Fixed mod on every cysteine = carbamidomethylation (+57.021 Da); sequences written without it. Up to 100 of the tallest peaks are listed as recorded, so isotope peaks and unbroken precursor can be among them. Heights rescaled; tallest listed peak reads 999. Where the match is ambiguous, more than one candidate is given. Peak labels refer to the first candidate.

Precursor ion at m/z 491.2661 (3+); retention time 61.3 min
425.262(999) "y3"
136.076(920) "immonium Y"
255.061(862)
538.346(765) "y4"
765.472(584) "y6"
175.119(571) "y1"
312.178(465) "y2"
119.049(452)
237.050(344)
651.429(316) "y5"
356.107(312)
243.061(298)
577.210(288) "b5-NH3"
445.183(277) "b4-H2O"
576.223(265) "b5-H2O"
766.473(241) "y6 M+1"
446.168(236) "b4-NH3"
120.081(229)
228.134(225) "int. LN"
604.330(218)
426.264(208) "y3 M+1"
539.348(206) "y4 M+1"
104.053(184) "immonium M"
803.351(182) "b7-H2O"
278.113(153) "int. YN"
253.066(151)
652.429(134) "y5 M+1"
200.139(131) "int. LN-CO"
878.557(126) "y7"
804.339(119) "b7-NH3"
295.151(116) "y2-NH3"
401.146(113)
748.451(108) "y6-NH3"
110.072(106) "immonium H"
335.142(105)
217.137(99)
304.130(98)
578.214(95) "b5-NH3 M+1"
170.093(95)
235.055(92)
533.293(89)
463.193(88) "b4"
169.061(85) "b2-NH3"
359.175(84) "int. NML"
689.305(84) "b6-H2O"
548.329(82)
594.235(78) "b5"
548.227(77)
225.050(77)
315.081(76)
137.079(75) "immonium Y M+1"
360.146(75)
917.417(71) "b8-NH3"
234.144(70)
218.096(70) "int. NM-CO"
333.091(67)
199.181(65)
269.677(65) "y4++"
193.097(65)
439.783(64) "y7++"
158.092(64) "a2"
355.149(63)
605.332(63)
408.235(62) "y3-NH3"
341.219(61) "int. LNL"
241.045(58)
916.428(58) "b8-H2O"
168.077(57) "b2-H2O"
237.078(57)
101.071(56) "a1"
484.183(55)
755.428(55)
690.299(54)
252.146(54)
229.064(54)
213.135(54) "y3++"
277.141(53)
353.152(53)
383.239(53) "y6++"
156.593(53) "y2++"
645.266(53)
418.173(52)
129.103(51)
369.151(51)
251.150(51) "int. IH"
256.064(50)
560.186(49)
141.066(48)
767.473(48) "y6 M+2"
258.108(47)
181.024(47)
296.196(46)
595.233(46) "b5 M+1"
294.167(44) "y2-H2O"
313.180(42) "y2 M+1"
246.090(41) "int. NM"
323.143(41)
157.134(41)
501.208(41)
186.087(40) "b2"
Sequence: QGYNMLNLLIHR (confidence 0.99)
Chemical formula: C65H106N20O17S
Monoisotopic mass: 1470.7766 Da
Precursor mass error: -0.1 ppm
Explained intensity: 64%
Protein match: Pre-mRNA-processing-splicing factor 8 (Prpf8, Q99PV0)
Position in protein: 499-510
Species: Mus musculus
Residues whose order the peaks leave open: Q1-G2, Y3-N4

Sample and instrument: The analysed material came from Mus musculus. Enzymatic digestion was performed using trypsin. Instrument used: Q Exactive. Fragmentation used: HCD.